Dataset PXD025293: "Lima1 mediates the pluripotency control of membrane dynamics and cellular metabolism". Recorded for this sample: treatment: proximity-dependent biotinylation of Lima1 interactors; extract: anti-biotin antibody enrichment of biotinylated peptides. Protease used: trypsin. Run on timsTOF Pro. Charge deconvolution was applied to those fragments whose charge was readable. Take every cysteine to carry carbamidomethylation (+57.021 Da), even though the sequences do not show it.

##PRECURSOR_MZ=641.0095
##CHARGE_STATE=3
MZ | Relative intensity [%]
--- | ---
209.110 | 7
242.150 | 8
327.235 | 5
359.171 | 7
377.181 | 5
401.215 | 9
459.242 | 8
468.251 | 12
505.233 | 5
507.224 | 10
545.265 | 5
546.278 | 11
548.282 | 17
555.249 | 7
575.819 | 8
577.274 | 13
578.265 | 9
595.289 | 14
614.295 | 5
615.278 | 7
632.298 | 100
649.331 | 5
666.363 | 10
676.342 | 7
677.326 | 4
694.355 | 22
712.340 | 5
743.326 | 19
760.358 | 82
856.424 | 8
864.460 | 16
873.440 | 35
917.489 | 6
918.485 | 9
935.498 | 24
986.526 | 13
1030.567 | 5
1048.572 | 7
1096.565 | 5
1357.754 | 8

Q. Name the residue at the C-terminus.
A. That is arginine (R).

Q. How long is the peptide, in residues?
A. The peptide is 18 residues long.

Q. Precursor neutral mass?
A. Using (m/z − 1.00728) × 3, the mass is 1920.007 Da.

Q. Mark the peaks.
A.
ion	m/z
y(3) +PER	401.215
y(5) +SG	545.265
y(6) +S	632.298
y(7) +Q	760.358
y(8) +L	873.440
y(9) +L	986.526
b(3) +QTF	377.181
b(5) +FA	595.289
b(6) +V	694.355
b(8) +IG	864.460
b(9) +A	935.498
b(10) +L	1048.572
y(6)-NH3	615.278
y(7)-NH3	743.326
y(11)-H2O	1096.565
b(3)-H2O	359.171
b(4)-NH3	507.224
b(5)-H2O	577.274
b(5)-NH3	578.265
b(6)-H2O	676.342
b(6)-NH3	677.326
b(9)-H2O	917.489
b(10)-H2O	1030.567
a(6)	666.363
int LQ	242.150

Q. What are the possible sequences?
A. QTFFAVIGALLQSSGPER [99%]